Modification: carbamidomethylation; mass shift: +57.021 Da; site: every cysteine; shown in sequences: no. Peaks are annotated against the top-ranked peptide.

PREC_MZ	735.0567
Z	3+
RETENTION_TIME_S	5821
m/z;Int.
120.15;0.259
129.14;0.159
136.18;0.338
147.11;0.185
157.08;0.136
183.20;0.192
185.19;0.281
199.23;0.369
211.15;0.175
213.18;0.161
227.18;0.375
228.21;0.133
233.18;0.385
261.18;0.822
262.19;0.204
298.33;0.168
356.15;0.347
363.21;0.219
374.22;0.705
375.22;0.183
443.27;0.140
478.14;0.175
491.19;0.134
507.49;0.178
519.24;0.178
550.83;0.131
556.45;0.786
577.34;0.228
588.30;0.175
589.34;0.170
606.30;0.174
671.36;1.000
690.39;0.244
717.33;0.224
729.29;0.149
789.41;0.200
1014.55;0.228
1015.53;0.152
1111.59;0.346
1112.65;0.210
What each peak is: [(147.11, "y(1)"), (262.19, "y(2)"), (363.21, "y(3)"), (478.14, "y(4)"), (577.34, "y(5)"), (690.39, "y(6)"), (789.41, "y(7)"), (1014.55, "y(9)"), (1111.59, "y(10)"), (556.45, "y(10)^2"), (261.18, "b(2)"), (374.22, "b(3)"), (129.14, "y(1)-H2O"), (356.15, "b(3)-H2O"), (233.18, "a(2)"), (729.29, "parent-H2O^3"), (120.15, "immonium F"), (136.18, "immonium Y"), (375.22, "b(3) 13C"), (1015.53, "y(9) 13C"), (1112.65, "y(10) 13C")]
ID: LFLIPEEYSPPQVLVDTDK, probability 99%
Bond coverage: 11 of 18
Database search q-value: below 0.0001
Residues the ladder does not order: L1-F2, I4-S9, P11-Q12

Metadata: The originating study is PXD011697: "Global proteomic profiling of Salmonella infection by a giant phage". Organism: Salmonella phage SPN3US. The sample: material: cells; medium: M9CA medium with glucose. Digestion of the proteins employed trypsin. Data acquired on Orbitrap Fusion Lumos. Fragments were measured at unit resolution, so match them within 0.5 m/z.